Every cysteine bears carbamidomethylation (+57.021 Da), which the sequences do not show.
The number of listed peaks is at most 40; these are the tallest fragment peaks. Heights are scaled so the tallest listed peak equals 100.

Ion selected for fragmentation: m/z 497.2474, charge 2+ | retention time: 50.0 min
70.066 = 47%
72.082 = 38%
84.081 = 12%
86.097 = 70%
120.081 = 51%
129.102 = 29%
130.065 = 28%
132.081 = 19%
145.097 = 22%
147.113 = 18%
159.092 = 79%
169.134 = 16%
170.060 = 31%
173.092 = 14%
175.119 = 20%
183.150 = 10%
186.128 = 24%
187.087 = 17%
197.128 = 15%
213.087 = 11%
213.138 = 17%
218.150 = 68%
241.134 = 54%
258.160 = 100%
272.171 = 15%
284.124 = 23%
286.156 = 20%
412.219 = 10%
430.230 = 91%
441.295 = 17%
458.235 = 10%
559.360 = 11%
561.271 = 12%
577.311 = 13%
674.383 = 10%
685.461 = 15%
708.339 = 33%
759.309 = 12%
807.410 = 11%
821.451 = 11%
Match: WVFMPDAK, 99%
Explained intensity: 58%
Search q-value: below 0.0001
Protein: D-alanine--D-alanine ligase (ddlA, Q0RDM2)
Species: Frankia alni
Residues the ladder does not order: P5-D6
Fragment ions:
70.066 = 47% = imm(P)
72.082 = 38% = imm(V)
84.081 = 12% = imm(K-NH3)
86.097 = 70% = ?
120.081 = 51% = imm(F)
129.102 = 29% = y1-H2O
130.065 = 28% = ?
132.081 = 19% = ?
145.097 = 22% = ?
147.113 = 18% = y1
159.092 = 79% = imm(W)
169.134 = 16% = ?
170.060 = 31% = ?
173.092 = 14% = ?
175.119 = 20% = ?
183.150 = 10% = ?
186.128 = 24% = ?
187.087 = 17% = ?
197.128 = 15% = ?
213.087 = 11% = internal PD
213.138 = 17% = ?
218.150 = 68% = y2
241.134 = 54% = ?
258.160 = 100% = a2
272.171 = 15% = ?
284.124 = 23% = internal PDA
286.156 = 20% = b2
412.219 = 10% = y4-H2O
430.230 = 91% = y4
441.295 = 17% = ?
458.235 = 10% = ?
559.360 = 11% = ?
561.271 = 12% = y5
577.311 = 13% = ?
674.383 = 10% = ?
685.461 = 15% = ?
708.339 = 33% = y6
759.309 = 12% = ?
807.410 = 11% = y7
821.451 = 11% = ?

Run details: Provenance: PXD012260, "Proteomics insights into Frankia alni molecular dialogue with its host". The sample was taken from Frankia alni ACN14a. Proteomic profiling of the nitrogen-fixing actinobacterium Frankia alni ACN14a to define proteins involved in its molecular dialogue with its actinorhizal plant host. The sample: strain: ACN14a. Protein digestion was performed with trypsin. Measurements were performed with Q Exactive as the instrument.